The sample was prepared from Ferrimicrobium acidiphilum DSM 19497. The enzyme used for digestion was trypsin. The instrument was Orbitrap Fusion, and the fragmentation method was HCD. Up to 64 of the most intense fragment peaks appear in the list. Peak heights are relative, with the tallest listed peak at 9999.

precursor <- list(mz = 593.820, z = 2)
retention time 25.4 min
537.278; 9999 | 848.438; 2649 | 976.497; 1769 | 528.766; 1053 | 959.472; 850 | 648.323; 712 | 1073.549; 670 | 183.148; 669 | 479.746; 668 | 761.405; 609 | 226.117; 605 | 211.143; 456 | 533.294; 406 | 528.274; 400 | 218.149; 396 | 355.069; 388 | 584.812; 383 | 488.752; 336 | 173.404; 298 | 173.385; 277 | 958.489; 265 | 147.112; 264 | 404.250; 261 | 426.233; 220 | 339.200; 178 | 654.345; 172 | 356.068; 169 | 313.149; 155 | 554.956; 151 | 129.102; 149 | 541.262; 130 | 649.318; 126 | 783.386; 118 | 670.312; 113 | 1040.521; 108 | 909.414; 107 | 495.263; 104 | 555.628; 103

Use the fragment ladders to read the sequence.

The precursor appears at m/z 593.820 with charge 2+; its neutral mass is 1185.625 Da.

y ladder, starting at 19.018 for water plus a proton, read from the C-terminus:
y1 147.112: +128.094 = K
y2 218.149: +71.037 = A
y4 404.250: +186.101 = possibly S + V (order not shown)
y5 533.294: +129.044 = E
y6 648.323: +115.029 = D
y7 761.405: +113.082 = L/I
y8 848.438: +87.033 = S
y9 976.497: +128.059 = Q
y10 1073.549: +97.052 = P
MH+ minus the last y ion: 113.08 = L/I

b series, read from the N-terminus, beginning at a proton (1.007):
b2 211.143: +210.136 = possibly L/I + P (order not shown)
b3 339.200: +128.057 = Q
b4 426.233: +87.033 = S
b6 654.345: +228.112 = possibly D + L/I, or E + V, or M + P (order not shown)
b7 783.386: +129.041 = E
b 1040.521: +257.135 = possibly A + W, or E + K, or R + T (order not shown)
The gap from the last b ion to the whole peptide (MH+, less water) is 128.10, which corresponds to K

Sequence with mass gaps: LPQSLDE{186.101}AK. L is written for L/I.

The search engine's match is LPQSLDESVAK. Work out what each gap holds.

SV weighs 186.100, for the gap of 186.101.
Peptide mass: 1185.624 Da (calculated).

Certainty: confident
Matched peaks: y1-H2O at 129.102, y1 at 147.112, a2 at 183.148, b2 at 211.143, y2 at 218.149, int PQ at 226.117, int PQS at 313.149, b3 at 339.200, y4 at 404.250, b4 at 426.233, y9-H2O²⁺ at 479.746, y9²⁺ at 488.752, y10-H2O²⁺ at 528.274, y10-NH3²⁺ at 528.766, y5 at 533.294, y10²⁺ at 537.278, int PQSLD at 541.262, p-H2O²⁺ at 584.812, y6 at 648.323, b6 at 654.345, y7 at 761.405, b7 at 783.386, y8 at 848.438, y9-H2O at 958.489, y9-NH3 at 959.472, y9 at 976.497, b10 at 1040.521, y10 at 1073.549